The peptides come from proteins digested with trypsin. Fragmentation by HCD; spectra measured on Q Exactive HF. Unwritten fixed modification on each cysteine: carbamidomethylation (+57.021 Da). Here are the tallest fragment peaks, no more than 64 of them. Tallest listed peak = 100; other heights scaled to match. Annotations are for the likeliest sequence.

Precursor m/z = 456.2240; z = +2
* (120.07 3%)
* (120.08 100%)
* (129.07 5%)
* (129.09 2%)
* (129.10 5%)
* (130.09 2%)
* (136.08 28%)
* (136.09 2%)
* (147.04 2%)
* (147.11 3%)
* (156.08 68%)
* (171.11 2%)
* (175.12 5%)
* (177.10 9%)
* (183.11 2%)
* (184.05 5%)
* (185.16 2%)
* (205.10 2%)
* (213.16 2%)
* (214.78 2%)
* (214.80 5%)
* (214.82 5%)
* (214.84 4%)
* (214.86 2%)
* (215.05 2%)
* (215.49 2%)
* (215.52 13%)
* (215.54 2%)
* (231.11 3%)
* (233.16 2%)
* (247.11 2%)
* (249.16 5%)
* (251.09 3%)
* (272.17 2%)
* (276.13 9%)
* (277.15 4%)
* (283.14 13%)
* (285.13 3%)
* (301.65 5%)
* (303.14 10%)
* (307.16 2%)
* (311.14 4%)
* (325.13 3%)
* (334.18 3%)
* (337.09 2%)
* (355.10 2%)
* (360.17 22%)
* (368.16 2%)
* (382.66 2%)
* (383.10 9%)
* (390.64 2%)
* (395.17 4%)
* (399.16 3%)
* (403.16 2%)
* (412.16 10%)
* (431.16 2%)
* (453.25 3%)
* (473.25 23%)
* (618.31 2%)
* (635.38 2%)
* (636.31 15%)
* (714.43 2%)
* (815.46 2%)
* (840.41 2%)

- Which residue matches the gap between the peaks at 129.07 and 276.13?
  The gap amounts to 147.06; the matching residue is phenylalanine (F) at residue mass 147.07.

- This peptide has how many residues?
  The peptide is 8 residues long.

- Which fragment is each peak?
  y1 = 156.08, y2 = 303.14, y3 = 360.17, y4 = 473.25, y5 = 636.31, y7 = 840.41, b2 = 129.07, b3 = 276.13, y2-H2O = 285.13, internal LG = 171.11, internal GF-CO = 177.10, internal GF = 205.10, internal YL-CO = 249.16, internal YL = 277.15, internal FY-CO = 283.14, internal FY = 311.14, internal YLG = 334.18, internal GFY = 368.16, imm(F) = 120.08, imm(Y) = 136.08

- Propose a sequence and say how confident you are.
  {"AGFYLGFH": 0.99}